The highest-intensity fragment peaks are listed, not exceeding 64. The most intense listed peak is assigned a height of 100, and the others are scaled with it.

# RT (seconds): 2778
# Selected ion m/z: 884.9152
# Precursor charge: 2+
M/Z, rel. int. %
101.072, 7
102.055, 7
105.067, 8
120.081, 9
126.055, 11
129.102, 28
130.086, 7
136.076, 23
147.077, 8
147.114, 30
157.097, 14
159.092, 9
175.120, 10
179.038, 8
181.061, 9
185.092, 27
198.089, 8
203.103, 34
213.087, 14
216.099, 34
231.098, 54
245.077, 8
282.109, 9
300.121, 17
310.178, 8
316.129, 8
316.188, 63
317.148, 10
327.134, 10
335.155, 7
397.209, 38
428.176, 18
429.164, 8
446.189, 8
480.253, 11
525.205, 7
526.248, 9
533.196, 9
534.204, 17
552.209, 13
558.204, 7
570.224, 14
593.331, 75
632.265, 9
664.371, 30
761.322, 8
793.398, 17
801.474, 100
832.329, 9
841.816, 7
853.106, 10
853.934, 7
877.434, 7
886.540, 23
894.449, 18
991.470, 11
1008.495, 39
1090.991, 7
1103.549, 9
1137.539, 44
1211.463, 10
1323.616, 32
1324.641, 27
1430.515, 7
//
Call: TESQWENTEAPVSYK (confident)
PTMs: none
Chemical formula: C77H113N19O29
Mass error: +11.7 ppm
Share of listed intensity explained: 56%
Backbone bonds with an ion: 11 of 14
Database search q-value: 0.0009
Taxon: Homo sapiens
Peak identities: 101.072 -> imm Q, 102.055 -> imm E, 129.102 -> y1-H2O, 130.086 -> y1-NH3, 136.076 -> imm Y, 147.114 -> y1, 159.092 -> imm W, 198.089 -> int(SQ-H2O), 203.103 -> a2, 213.087 -> b2-H2O, 216.099 -> int(SQ), 231.098 -> b2, 300.121 -> b3-H2O, 310.178 -> y2, 316.129 -> int(WE), 397.209 -> y3, 428.176 -> b4-H2O, 429.164 -> b4-NH3, 446.189 -> b4, 593.331 -> y5, 632.265 -> b5, 664.371 -> y6, 761.322 -> b6, 793.398 -> y7, 877.434 -> y8-NH3, 894.449 -> y8, 991.470 -> y9-NH3, 1008.495 -> y9, 1137.539 -> y10, 1323.616 -> y11

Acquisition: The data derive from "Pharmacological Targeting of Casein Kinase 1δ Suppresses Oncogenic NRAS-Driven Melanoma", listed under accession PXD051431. Sample organism: Homo sapiens. Conditions of this sample: strain: SK-MEL-103; material: cells; treatment: bait: empty vector (FLAG-S); extract: tandem affinity purification (anti-FLAG then S-protein). The peptides come from proteins digested with trypsin. The spectra come from Q Exactive, and fragmentation was by HCD.